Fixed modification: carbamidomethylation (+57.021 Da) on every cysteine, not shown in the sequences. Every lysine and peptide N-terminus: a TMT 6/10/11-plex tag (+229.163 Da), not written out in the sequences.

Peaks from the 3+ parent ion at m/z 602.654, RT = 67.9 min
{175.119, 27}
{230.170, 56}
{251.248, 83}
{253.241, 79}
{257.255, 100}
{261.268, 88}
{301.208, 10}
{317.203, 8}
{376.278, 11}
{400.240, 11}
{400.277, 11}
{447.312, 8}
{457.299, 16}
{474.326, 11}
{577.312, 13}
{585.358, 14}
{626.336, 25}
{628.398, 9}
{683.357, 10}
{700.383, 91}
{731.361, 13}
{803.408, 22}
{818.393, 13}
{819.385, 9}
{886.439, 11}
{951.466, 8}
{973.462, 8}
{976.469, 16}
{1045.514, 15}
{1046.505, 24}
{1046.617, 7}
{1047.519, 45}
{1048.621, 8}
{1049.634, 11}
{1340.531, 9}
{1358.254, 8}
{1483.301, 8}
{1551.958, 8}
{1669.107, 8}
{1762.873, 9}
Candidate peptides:
* AVGQDLGTSGSCLRR: probable
Molecular formula: C70[13C]4H129N24[15N]O25S | Monoisotopic mass: 1804.9417 Da | Bond coverage: 6 of 14 | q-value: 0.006 | From protein: Collagen, type IV, alpha (MGAL_10B012425, A0A8B6CMT7) | Protein positions: 1547-1561 | Taxon: Mytilus galloprovincialis | Measured neutral mass: 1804.940 Da | Order taken from the database: L6-R14
Peak identities:
  175.119 y(1) +R
  301.208 b(1) +A
  400.277 b(2) +V
  457.299 b(3) +G
  585.358 b(4) +Q
  700.383 b(5) +D
  731.361 y(6)-NH3
  818.393 y(7)-NH3
  976.469 y(9)-NH3
  683.357 b(5)-NH3
  230.170 cleaved tag

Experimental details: Sample species: Mytilus galloprovincialis. Experimental condition: run type: fraction series; material: gills; mixed conditions: control, solvent control (acetone) and TDCPP 10 µg/L at 7 and 28 days; extract: high pH reversed-phase peptide fraction; fraction: fraction 5. For digestion, trypsin was used. Which instrument? LTQ Orbitrap Elite.